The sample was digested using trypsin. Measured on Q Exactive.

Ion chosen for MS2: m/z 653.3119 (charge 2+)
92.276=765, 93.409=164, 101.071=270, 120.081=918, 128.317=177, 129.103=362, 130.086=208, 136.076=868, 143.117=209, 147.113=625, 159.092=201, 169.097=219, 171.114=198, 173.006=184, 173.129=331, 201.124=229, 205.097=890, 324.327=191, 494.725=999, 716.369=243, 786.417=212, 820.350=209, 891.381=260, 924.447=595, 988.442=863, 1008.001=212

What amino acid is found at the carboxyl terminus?
K = lysine.

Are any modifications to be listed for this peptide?
Yes: oxidation on M6.

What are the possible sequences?
FGLPAM(ox)FESYK 0.99

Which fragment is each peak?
{"120.081": "immonium F", "129.103": "y1-18", "130.086": "y1-17", "136.076": "immonium Y", "143.117": "internal GL-28", "147.113": "y1", "169.097": "internal PA", "171.114": "internal GL", "205.097": "b2", "494.725": "y8^2+", "820.350": "y6", "924.447": "y8-64", "988.442": "y8"}